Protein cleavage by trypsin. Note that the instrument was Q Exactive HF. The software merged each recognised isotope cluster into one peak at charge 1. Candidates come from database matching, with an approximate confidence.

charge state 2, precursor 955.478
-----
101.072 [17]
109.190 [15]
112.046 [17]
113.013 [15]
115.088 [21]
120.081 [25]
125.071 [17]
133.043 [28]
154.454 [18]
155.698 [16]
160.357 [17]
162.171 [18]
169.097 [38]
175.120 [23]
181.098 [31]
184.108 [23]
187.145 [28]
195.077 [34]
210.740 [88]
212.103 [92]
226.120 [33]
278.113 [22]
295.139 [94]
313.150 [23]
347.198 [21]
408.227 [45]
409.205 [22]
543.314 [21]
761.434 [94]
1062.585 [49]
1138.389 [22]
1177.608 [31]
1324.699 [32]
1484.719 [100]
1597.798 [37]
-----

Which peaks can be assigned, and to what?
{"y1 +R": 175.120, "y3 +TA": 347.198, "y7": 761.434, "y10 +TTV": 1062.585, "y11 +D": 1177.608, "y12 +F": 1324.699, "y13 +C[Carbamidomethyl]": 1484.719, "y14 +L": 1597.798, "b2 +NP": 212.103, "b3 +T": 313.150, "b2-NH3": 195.077, "b3-H2O": 295.139, "b4-H2O": 408.227, "b4-NH3": 409.205, "a2": 184.108, "imm. F": 120.081, "imm. C(cam)": 133.043}

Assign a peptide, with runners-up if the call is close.
NPTLC[Carbamidomethyl]FDTTVPFGLTAR - 99%

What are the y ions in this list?
y1, y3, y7, y10, y11, y12, y13 and y14.